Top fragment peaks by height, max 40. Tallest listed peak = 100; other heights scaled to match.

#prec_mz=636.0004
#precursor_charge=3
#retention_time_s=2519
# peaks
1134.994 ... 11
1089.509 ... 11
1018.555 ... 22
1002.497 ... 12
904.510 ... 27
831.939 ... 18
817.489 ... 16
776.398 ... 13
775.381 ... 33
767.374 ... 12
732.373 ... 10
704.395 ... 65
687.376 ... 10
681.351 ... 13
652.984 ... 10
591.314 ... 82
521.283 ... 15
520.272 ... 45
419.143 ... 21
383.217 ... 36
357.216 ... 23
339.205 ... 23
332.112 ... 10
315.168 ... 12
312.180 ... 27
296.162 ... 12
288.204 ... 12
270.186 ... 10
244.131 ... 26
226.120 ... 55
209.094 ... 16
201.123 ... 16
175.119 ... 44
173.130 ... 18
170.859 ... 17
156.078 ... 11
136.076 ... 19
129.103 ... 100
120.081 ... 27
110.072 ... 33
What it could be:
1. DKLSTDDLNSLIAHAHR: 99%
Modifications: none | Elemental formula: C80H132N26O28 | Theoretical neutral mass: 1904.9704 Da | Mass error: +4.7 ppm | Share of listed intensity explained: 70% | Cleavages seen: 12 of 16 | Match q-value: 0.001 | Protein match: MICOS complex subunit MIC60 (IMMT, Q16891) | Protein positions: 394-410 | Stretches of unproven order: D1-K2, S4-T5, D6-L8
Ions assigned: 175.119 [y1], 312.180 [y2], 383.217 [y3], 520.272 [y4], 591.314 [y5], 296.162 [y5 2+], 704.395 [y6], 817.489 [y7], 904.510 [y8], 1018.555 [y9], 681.351 [y12 2+], 775.381 [y14 2+], 831.939 [y15 2+], 244.131 [b2], 357.216 [b3], 1089.509 [b10], 687.376 [y6-NH3], 226.120 [b2-H2O], 339.205 [b3-H2O], 173.130 [internal LS-CO], 201.123 [internal LS], 315.168 [internal LNS], 332.112 [internal TDD], 419.143 [internal STDD], 110.072 [H immonium]

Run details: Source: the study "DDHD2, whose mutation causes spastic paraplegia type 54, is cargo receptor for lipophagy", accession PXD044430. The sample was taken from Homo sapiens. The peptides come from proteins digested with trypsin. MS2 spectra: HCD, acquired on Orbitrap Fusion Lumos.